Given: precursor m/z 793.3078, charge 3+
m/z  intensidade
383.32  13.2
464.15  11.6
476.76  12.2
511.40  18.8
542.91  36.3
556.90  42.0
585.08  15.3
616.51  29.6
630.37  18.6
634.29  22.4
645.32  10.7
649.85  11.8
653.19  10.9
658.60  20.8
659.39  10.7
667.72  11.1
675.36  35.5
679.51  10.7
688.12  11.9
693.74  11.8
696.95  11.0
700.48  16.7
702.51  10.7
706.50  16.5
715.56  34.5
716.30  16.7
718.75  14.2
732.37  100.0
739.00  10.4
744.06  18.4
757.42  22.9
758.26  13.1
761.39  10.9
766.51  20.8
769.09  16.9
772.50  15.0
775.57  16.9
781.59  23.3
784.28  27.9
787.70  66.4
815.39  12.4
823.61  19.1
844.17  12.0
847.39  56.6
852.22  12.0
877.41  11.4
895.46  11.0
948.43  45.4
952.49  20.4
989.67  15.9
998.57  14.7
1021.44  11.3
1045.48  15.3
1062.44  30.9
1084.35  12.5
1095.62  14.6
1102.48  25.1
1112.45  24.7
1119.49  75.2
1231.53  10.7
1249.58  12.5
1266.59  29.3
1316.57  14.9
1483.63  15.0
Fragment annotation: 464.15 = y3 | 675.36 = y5 | 732.37 = y6 | 847.39 = y7 | 948.43 = y8 | 1062.44 = y9 | 1119.49 = y10 | 1266.59 = y11 | 1483.63 = y13 | 998.57 = y18 2+ | 1095.62 = y20 2+ | 383.32 = b4 | 634.29 = b7 | 895.46 = b9 | 952.49 = b10 | 476.76 = b10 2+ | 1112.45 = b11 | 556.90 = b11 2+ | 630.37 = b12 2+ | 1316.57 = b13 | 715.56 = b14 2+ | 766.51 = b15 2+ | 852.22 = b17 2+ | 1045.48 = y9-NH3 | 1249.58 = y11-NH3 | 877.41 = b9-H2O | 649.85 = b13-H2O 2+ | 757.42 = b15-H2O 2+ | 1102.48 = b21 2+ or y10-NH3 | 787.70 = precursor-H2O 3+
Candidate sequences:
#1 STGHGGHC[+57.0215]TGC[+57.0215]FGNTDGPNC[+57.0215]ER (confidence 99%)
Formula: C91H136N34O36S3
Mass error: -0.1 ppm
Backbone bonds with an ion: 13 of 21
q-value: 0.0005
From protein: Laminin subunit gamma-1 (LAMC1, A0ABM5G9A8)
Order not fixed by the main ion series: S1-T2, G3-H4, G5-H7, C8-T9, P18-N19, C20-R22

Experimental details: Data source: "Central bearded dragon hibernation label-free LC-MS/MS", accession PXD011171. Derived from Pogona vitticeps. The study profiles transcriptome and proteome changes across the hibernation season in a reptile, the central bearded dragon. Brain, heart and skeletal muscle were taken from three male animals per time point; proteomics compared late hibernation with 2 months post-arousal using label-free quantification. The peptides result from digestion with trypsin. Instrument | Orbitrap Fusion Lumos. Fragment m/z values are accurate only to about 0.5.